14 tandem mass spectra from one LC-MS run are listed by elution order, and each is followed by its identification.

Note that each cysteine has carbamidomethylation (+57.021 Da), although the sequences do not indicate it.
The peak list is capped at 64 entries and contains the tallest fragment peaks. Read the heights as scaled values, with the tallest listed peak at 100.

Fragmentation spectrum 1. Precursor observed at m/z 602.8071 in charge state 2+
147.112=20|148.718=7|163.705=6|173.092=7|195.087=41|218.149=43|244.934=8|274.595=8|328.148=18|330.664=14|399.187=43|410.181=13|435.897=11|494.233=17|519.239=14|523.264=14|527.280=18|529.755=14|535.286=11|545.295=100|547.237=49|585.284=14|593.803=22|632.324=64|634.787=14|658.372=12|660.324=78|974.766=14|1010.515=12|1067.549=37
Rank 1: HGGTGHLPTEAK (firm, 99%)
Calculated mass: 1203.5996 Da; Matched intensity: 85%
Fragment ions: 147.112 y1; 218.149 y2; 545.295 y5; 658.372 y6; 1010.515 y10; 1067.549 y11; 195.087 b2; 410.181 b5; 547.237 b6; 660.324 b7; 330.664 b7²⁺; 494.233 b10²⁺; 529.755 b11²⁺; 527.280 y5-H2O; 519.239 a6; 632.324 a7; 593.803 precursor-H2O²⁺; 328.148 internal-PTE; 399.187 internal-PTEA

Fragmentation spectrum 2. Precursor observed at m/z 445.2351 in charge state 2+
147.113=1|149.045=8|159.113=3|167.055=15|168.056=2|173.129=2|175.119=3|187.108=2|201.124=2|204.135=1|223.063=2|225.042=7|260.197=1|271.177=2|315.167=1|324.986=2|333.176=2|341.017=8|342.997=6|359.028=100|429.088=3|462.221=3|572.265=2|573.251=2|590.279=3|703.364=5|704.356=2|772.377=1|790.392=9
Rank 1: VSLQEEGK (firm, 99%)
Calculated mass: 888.4553 Da; Matched intensity: 18%
Fragment ions: 147.113 y1; 204.135 y2; 333.176 y3; 462.221 y4; 590.279 y5; 703.364 y6; 790.392 y7; 187.108 b2; 315.167 y3-H2O; 572.265 y5-H2O; 573.251 y5-NH3; 159.113 a2

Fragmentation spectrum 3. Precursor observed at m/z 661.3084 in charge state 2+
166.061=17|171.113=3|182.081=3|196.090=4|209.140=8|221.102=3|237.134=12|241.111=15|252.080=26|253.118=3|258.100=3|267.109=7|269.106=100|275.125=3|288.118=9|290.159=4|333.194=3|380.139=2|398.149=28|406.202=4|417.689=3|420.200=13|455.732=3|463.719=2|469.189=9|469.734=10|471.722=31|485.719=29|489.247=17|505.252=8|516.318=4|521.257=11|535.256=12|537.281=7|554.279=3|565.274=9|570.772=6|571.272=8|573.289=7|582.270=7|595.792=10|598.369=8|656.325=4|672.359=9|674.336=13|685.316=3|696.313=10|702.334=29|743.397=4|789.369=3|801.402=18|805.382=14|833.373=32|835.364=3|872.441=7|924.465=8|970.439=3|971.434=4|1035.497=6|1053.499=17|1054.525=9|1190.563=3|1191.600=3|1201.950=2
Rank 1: MHEALNHHVAY (firm, 99%)
Calculated mass: 1320.6033 Da; Matched intensity: 53%
Fragment ions: 182.081 y1; 253.118 y2; 489.247 y4; 924.465 y8; 1190.563 y10; 595.792 y10²⁺; 269.106 b2; 398.149 b3; 469.189 b4; 582.270 b5; 696.313 b6; 833.373 b7; 970.439 b8; 485.719 b8²⁺; 535.256 b9²⁺; 570.772 b10²⁺; 1035.497 y9-H2O; 380.139 b3-H2O; 241.111 a2; 554.279 a5; 805.382 a7; 171.113 internal-VA; 209.140 internal-HV-CO; 237.134 internal-HV; 267.109 internal-HE; 275.125 internal-HH; 571.272 b10²⁺+i

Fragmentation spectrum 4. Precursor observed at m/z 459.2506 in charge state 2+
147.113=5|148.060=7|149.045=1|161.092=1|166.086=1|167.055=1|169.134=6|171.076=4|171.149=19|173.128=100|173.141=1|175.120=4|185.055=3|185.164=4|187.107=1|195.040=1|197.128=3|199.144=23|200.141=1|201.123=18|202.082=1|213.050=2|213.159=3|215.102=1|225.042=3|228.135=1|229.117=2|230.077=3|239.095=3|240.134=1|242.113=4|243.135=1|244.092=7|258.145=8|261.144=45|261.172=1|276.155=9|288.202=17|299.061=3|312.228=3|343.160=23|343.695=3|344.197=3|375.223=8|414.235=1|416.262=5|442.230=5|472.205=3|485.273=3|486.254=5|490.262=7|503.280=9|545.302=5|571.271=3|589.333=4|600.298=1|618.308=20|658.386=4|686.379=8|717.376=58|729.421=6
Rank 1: SIVDQVEK (firm, 99%)
Calculated mass: 916.4866 Da; Matched intensity: 58%
Fragment ions: 147.113 y1; 276.155 y2; 375.223 y3; 503.280 y4; 618.308 y5; 717.376 y6; 201.123 b2; 258.145 y2-H2O; 485.273 y4-H2O; 486.254 y4-NH3; 600.298 y5-H2O; 173.128 a2; 185.164 internal-IV-CO; 187.107 internal-VD-CO; 213.159 internal-IV; 215.102 internal-VD; 228.135 internal-QV; 229.117 internal-VE; 244.092 internal-DQ; 343.160 internal-VDQ; 442.230 internal-VDQV; 472.205 internal-DQVE

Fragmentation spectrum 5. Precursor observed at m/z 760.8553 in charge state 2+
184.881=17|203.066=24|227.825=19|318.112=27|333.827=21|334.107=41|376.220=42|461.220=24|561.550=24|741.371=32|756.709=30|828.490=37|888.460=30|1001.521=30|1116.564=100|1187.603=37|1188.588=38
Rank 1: SDMADLQNQAATQK (good, 90%)
Calculated mass: 1519.6937 Da; Matched intensity: 53%
Fragment ions: 376.220 y3; 888.460 y8; 1116.564 y10; 1187.603 y11; 203.066 b2; 334.107 b3; 318.112 internal-DMA

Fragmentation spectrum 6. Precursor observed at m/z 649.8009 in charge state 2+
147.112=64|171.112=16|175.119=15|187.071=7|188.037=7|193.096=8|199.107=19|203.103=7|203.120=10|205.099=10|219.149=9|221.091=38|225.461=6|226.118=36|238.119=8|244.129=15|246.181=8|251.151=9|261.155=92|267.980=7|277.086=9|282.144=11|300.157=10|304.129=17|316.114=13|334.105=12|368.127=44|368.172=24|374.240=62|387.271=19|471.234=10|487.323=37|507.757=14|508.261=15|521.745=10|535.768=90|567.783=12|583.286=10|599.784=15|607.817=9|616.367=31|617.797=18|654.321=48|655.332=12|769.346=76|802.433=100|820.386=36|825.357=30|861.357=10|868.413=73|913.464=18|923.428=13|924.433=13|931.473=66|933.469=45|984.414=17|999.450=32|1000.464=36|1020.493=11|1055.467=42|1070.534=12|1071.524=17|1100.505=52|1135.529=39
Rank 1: YGM(ox)EGEEILNK (firm, 99%)
Calculated mass: 1297.5860 Da; Matched intensity: 42%
Fragment ions: 147.112 y1; 261.155 y2; 374.240 y3; 487.323 y4; 616.367 y5; 802.433 y7; 931.473 y8; 1135.529 y10; 221.091 b2; 368.127 b3; 244.129 y2-NH3; 913.464 y8-H2O; 1071.524 y10-CH4SO; 304.129 b3-CH4SO; 861.357 b8-CH4SO; 193.096 a2; 617.797 precursor-CH4SO²⁺; 316.114 internal-EGE; 334.105 internal-GM(ox)E

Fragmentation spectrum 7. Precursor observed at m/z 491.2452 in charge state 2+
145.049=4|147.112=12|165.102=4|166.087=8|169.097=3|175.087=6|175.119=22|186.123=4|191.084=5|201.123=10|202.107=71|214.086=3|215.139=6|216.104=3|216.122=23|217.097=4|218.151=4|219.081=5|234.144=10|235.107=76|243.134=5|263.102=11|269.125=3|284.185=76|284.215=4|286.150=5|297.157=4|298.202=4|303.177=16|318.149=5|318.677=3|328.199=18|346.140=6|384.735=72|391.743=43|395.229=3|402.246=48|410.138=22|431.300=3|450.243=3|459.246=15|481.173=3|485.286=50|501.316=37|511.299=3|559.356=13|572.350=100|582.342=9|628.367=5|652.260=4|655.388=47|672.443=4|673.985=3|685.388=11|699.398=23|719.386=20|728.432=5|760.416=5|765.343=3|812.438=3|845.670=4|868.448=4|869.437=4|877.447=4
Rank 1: DFM(ox)AVVQR (firm, 99%)
Calculated mass: 980.4750 Da; Matched intensity: 43%
Fragment ions: 175.119 y1; 303.177 y2; 402.246 y3; 501.316 y4; 572.350 y5; 719.386 y6; 263.102 b2; 410.138 b3; 481.173 b4; 286.150 y2-NH3; 655.388 y6-CH4SO; 346.140 b3-CH4SO; 235.107 a2; 459.246 precursor-CH4SO²⁺; 318.149 internal-M(ox)AV

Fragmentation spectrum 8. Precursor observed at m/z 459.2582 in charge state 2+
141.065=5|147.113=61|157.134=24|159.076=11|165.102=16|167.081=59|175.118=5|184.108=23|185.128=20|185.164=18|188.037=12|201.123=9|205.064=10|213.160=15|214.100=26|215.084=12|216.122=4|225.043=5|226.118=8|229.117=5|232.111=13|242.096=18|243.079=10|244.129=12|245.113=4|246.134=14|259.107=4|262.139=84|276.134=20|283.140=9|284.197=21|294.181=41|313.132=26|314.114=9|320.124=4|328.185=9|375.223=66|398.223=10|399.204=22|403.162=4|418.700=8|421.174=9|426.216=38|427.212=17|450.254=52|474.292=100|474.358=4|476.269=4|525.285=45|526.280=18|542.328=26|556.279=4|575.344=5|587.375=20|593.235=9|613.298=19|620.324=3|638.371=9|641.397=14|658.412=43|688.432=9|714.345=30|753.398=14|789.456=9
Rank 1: QMAIVLDK (firm, 99%)
Calculated mass: 916.5052 Da; Matched intensity: 60%
Fragment ions: 147.113 y1; 262.139 y2; 375.223 y3; 474.292 y4; 587.375 y5; 658.412 y6; 789.456 y7; 244.129 y2-H2O; 245.113 y2-NH3; 242.096 b2-H2O; 243.079 b2-NH3; 313.132 b3-H2O; 314.114 b3-NH3; 426.216 b4-H2O; 525.285 b5-H2O; 638.371 b6-H2O; 753.398 b7-H2O; 232.111 a2; 450.254 precursor-H2O²⁺; 157.134 internal-AI-CO; 185.128 internal-AI; 185.164 internal-IV-CO; 201.123 internal-LD-CO; 213.160 internal-IV; 229.117 internal-LD; 284.197 internal-AIV; 328.185 internal-VLD

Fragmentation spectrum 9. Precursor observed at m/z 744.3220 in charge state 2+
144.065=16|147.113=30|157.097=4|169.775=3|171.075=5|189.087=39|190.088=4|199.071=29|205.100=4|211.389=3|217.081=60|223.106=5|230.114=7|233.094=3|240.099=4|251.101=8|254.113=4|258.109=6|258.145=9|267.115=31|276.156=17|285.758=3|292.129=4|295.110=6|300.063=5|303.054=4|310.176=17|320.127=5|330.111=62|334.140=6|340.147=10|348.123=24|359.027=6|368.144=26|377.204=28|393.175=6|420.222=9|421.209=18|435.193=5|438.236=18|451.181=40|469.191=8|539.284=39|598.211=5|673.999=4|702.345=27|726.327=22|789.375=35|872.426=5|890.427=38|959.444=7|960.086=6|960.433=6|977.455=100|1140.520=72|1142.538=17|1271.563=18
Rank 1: DTMYSTSYTQYK (firm, 99%)
Calculated mass: 1486.6286 Da; Matched intensity: 74%
Fragment ions: 147.113 y1; 310.176 y2; 438.236 y3; 539.284 y4; 702.345 y5; 789.375 y6; 890.427 y7; 977.455 y8; 1140.520 y9; 1271.563 y10; 217.081 b2; 348.123 b3; 598.211 b5; 420.222 y3-H2O; 421.209 y3-NH3; 872.426 y7-H2O; 959.444 y8-H2O; 960.433 y8-NH3; 199.071 b2-H2O; 330.111 b3-H2O; 189.087 a2; 320.127 a3; 205.100 internal-TM-CO; 223.106 internal-YS-CO; 230.114 internal-TQ; 233.094 internal-TM; 251.101 internal-YS; 267.115 internal-MY-CO; 292.129 internal-QY; 295.110 internal-MY; 393.175 internal-YTQ

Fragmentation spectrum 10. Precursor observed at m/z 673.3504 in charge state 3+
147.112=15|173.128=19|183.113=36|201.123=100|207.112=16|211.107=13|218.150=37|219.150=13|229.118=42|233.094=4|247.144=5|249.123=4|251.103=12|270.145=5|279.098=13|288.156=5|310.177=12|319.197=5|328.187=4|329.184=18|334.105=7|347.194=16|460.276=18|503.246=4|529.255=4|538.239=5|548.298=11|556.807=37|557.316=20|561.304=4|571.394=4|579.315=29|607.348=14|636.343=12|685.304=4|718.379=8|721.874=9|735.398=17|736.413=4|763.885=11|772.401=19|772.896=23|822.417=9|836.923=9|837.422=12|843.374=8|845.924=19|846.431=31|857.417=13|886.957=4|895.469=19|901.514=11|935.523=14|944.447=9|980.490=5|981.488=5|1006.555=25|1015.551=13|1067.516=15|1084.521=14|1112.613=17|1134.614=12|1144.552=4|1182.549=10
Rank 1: EVVFTGNHQASIQFLEAK (firm, 99%)
Calculated mass: 2017.0269 Da; Matched intensity: 59%
Fragment ions: 147.112 y1; 218.150 y2; 347.194 y3; 460.276 y4; 607.348 y5; 735.398 y6; 935.523 y8; 1006.555 y9; 1134.614 y10; 636.343 y11²⁺; 721.874 y13²⁺; 772.401 y14²⁺; 845.924 y15²⁺; 895.469 y16²⁺; 229.118 b2; 328.187 b3; 329.184 y3-H2O; 718.379 y6-NH3; 763.885 y14-NH3²⁺; 836.923 y15-H2O²⁺; 837.422 y15-NH3²⁺; 886.957 y16-NH3²⁺; 211.107 b2-H2O; 310.177 b3-H2O; 201.123 a2; 219.150 internal-VF-CO; 247.144 internal-VF; 249.123 internal-FT; 772.896 y14²⁺+i; 846.431 y15²⁺+i
Probable co-eluting peptide: YDSGTGWPSFTK (2+, m/z 673.31): 279.098 b2; 579.315 y5; 822.417 y7; 980.490 y9; 1067.516 y10; 1182.549 y11

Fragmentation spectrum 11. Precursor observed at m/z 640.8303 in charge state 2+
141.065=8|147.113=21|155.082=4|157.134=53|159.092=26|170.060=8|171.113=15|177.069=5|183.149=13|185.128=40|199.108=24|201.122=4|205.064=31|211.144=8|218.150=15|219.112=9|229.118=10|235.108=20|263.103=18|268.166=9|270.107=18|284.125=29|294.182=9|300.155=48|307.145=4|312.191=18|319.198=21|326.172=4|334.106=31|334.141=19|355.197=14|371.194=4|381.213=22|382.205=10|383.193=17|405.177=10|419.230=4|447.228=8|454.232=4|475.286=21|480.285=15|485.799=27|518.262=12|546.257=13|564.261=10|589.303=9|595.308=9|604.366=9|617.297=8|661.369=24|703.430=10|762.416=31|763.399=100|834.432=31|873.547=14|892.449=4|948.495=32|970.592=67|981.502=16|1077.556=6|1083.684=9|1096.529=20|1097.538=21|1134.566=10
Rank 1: ALDFAPADVYAK (firm, 99%)
Calculated mass: 1279.6449 Da; Matched intensity: 46%
Fragment ions: 147.113 y1; 218.150 y2; 381.213 y3; 480.285 y4; 595.308 y5; 763.399 y7; 382.205 y7²⁺; 834.432 y8; 981.502 y9; 1096.529 y10; 185.128 b2; 300.155 b3; 447.228 b4; 518.262 b5; 201.122 y2-NH3; 157.134 a2; 419.230 a4; 284.125 internal-PAD; 334.141 internal-DFA; 383.193 internal-PADV; 546.257 internal-PADVY; 617.297 internal-PADVYA; 1097.538 y10+i
Probable co-eluting peptide: M(ox)GEWTWGVTAK (2+, m/z 641.30): 205.064 b2; 319.198 y3; 334.106 b3; 475.286 y5; 661.369 y6; 762.416 y7; 948.495 y8; 1134.566 y10

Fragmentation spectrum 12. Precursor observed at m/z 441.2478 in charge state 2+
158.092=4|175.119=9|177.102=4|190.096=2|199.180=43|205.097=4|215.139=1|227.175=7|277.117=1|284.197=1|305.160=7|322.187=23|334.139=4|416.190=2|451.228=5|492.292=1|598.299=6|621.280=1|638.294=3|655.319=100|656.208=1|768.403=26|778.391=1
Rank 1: LLGFEFR (firm, 99%)
Calculated mass: 880.4807 Da; Matched intensity: 96%
Fragment ions: 175.119 y1; 322.187 y2; 451.228 y3; 598.299 y4; 655.319 y5; 768.403 y6; 227.175 b2; 284.197 b3; 158.092 y1-NH3; 305.160 y2-NH3; 638.294 y5-NH3; 199.180 a2; 177.102 internal-GF-CO; 205.097 internal-GF; 277.117 internal-FE; 334.139 internal-GFE

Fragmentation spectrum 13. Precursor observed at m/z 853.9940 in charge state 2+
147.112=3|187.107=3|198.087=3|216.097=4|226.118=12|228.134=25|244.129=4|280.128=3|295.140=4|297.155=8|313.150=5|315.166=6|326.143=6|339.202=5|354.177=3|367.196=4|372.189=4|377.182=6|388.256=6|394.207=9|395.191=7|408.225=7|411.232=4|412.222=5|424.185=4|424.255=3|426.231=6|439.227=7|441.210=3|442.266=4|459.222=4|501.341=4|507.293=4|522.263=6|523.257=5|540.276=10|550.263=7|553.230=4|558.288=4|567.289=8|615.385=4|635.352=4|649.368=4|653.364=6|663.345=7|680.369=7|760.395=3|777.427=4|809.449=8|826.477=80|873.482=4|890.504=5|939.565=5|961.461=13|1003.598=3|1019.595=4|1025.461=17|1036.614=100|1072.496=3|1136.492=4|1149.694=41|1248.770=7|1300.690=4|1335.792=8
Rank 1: GSVQSVLPIPNNLGAIK (firm, 99%)
Calculated mass: 1705.9727 Da; Matched intensity: 68%
Fragment ions: 147.112 y1; 388.256 y4; 501.341 y5; 615.385 y6; 826.477 y8; 939.565 y9; 1036.614 y10; 1149.694 y11; 1248.770 y12; 1335.792 y13; 244.129 b3; 372.189 b4; 459.222 b5; 558.288 b6; 809.449 y8-NH3; 1019.595 y10-NH3; 226.118 b3-H2O; 354.177 b4-H2O; 441.210 b5-H2O; 540.276 b6-H2O; 653.364 b7-H2O; 187.107 internal-SV; 198.087 internal-QS-H2O; 216.097 internal-QS; 228.134 internal-VQ; 297.155 internal-SVQ-H2O; 315.166 internal-SVQ; 439.227 internal-IPNN; 567.289 internal-PNNLGA; 649.368 internal-PIPNNL

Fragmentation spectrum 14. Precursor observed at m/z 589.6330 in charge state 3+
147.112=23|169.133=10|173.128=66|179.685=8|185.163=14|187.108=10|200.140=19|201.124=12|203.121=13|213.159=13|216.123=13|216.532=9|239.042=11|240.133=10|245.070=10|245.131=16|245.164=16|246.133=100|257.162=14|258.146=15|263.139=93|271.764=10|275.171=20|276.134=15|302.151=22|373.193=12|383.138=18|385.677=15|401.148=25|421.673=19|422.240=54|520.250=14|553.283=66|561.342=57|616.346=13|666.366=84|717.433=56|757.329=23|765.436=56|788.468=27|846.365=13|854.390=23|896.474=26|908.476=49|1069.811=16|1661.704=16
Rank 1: SLENEGVAAMVLMFQK (firm, 99%)
Calculated mass: 1765.8743 Da; Matched intensity: 38%
Fragment ions: 147.112 y1; 275.171 y2; 422.240 y3; 553.283 y4; 666.366 y5; 765.436 y6; 896.474 y7; 201.124 b2; 257.162 y2-H2O; 258.146 y2-NH3; 854.390 b9-NH3; 173.128 a2; 373.193 internal-VAAM

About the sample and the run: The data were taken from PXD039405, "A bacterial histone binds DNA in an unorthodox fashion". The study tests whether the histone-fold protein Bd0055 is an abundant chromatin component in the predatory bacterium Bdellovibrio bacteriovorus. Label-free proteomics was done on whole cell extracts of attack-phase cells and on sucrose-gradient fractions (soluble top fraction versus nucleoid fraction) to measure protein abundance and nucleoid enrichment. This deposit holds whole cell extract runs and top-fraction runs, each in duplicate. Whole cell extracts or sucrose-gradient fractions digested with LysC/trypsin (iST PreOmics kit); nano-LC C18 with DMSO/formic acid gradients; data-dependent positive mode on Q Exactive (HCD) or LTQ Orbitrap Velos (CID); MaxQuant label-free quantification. Sample conditions: organism: Bdellovibrio bacteriovorus; material: cells; extract: whole cell extract; method: Q Exactive, HCD, 120 min gradient. Proteolysis was carried out with trypsin. Fragmentation was done with HCD.